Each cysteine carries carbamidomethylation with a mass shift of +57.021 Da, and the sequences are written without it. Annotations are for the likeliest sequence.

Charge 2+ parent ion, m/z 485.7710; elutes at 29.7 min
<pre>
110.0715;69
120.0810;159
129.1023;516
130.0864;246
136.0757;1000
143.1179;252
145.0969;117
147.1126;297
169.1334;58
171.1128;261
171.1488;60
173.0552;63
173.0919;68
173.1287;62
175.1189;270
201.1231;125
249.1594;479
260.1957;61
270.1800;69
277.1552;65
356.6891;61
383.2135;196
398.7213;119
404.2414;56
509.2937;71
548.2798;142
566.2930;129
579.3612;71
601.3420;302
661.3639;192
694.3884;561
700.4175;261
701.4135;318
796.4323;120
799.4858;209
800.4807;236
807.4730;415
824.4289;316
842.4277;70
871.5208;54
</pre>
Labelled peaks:
- 136.08: imm. Y
- 694.39: y5
- 129.10: y1-H2O
- 249.16: a2
- 807.47: y6
- 824.43: b6
- 147.11: y1
- 130.09: y1-NH3
- 548.28: b4
- 796.43: a6
- 579.36: y4
- 277.16: b2
- 260.20: y2
- 404.24: y6++
Putative peptide: YLN[Deamidated]RYIK 99%
Modified residues: deamidation on N3; Elemental formula: C46H71N11O12; Precursor error: -0.9 ppm; Intensity explained: 53%; Order not fixed by the main ion series: none

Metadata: The sample under study is from Homo sapiens. The fragmentation method was HCD.